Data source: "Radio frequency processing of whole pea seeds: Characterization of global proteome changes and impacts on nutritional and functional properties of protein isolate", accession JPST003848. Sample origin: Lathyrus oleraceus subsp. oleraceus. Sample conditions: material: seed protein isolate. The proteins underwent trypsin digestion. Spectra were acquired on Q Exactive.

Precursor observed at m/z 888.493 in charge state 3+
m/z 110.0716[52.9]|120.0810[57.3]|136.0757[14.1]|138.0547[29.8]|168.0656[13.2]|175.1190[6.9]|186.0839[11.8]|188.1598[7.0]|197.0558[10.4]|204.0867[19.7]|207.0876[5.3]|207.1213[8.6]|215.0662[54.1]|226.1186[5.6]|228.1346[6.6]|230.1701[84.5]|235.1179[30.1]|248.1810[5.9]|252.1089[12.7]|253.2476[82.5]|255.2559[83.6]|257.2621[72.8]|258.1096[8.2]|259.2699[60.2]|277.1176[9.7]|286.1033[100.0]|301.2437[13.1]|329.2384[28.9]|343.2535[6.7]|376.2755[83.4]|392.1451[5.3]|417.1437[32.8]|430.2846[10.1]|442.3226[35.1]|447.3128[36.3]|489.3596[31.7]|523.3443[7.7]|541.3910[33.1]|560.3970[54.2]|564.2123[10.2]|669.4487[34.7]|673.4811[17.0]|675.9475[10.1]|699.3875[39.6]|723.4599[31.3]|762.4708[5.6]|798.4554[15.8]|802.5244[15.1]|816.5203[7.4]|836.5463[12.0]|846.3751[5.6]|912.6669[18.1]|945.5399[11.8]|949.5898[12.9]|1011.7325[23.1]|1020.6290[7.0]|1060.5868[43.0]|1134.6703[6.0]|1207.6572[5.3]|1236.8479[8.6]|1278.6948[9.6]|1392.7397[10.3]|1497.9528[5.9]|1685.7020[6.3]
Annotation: {"y1 +K[+229.1629]": 376.2755, "y2 +A": 447.3128, "y3 +L": 560.3970, "y4 +L": 673.4811, "y5 +E": 802.5244, "y6 +F": 949.5898, "y7 +A": 1020.6290, "y8 +N": 1134.6703, "b1 +[+229.1629]-V": 329.2384, "b2 +L": 442.3226, "b3 +V": 541.3910, "b4 +Q": 669.4487, "b5 +F": 816.5203, "b7 +ED": 1060.5868, "b8 +F": 1207.6572, "b9 +A": 1278.6948, "b10 +N": 1392.7397, "y2-NH3": 430.2846, "a1": 301.2437, "int FED": 392.1451, "Imm-H": 110.0716, "Imm-F": 120.0810, "tag ion": 230.1701}
Proposed sequence: [+229.1629]-VLVQFEDFANHNAFELLAK[+229.1629]
Chance of being right: 99%
Mods: a TMT 6/10/11-plex tag on the N-terminus and a TMT 6/10/11-plex tag on K19
Intensity explained: 41%
Bonds covered: 17 of 18
Neutral mass: 2662.457 Da
Stretches of unproven order: E6-D7